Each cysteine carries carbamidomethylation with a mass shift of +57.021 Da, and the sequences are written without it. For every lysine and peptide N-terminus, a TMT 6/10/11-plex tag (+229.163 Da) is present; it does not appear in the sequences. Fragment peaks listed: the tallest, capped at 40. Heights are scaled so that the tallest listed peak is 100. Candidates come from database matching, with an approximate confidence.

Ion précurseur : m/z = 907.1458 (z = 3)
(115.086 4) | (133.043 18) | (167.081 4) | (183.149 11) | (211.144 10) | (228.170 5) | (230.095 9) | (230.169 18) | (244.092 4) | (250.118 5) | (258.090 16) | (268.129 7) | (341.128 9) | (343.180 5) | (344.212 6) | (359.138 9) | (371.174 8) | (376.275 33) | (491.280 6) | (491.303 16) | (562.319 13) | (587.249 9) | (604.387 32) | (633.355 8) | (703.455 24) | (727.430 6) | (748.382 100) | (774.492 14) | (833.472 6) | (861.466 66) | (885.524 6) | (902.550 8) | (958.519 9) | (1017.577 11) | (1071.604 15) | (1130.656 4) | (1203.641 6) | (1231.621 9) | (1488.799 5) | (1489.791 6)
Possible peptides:
1) NFAADLPLCPCTLDQAVLDK - confident, 99%
Mods: only the fixed ones; Elemental formula: C114[13C]8H197N27[15N]2O36S2; Calculated monoisotopic mass: 2718.4127 Da; Precursor error: +1.1 ppm; Share of listed intensity explained: 91%; Backbone bonds with an ion: 17 of 19; Species: Drosophila melanogaster
Assigned peaks: 748.382 (b5); 861.466 (b6); 376.275 (y1); 604.387 (y3); 703.455 (y4); 133.043 (C(cam) immonium); 230.169 (cleaved tag); 491.303 (y2); 258.090 (int. CP); 1071.604 (b8); 774.492 (y5); 562.319 (b3); 183.149 (int. LP-CO); 1017.577 (y7); 211.144 (int. LP); 230.095 (int. CP-CO); 587.249 (int. PCTLD); 958.519 (b7); 359.138 (int. PCT); 341.128 (int. PCT-H2O); 633.355 (b4); 371.174 (int. PLC); 902.550 (y6); 885.524 (y6-NH3); 833.472 (a6); 344.212 (b1); 491.280 (b2); 1489.791 (y11 13C); 1488.799 (y11); 244.092 (int. DQ); 1130.656 (y8)

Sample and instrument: Sampled organism(s): Drosophila melanogaster. Sample conditions: material: embryos; time: 18-24 h after egg laying; extract: anti-HA immunoprecipitation; mixed conditions: BRWD3-HA IP and Oregon-R control IP, 3 replicates each. Digested with trypsin. MS/MS on Orbitrap Fusion, fragmentation by HCD.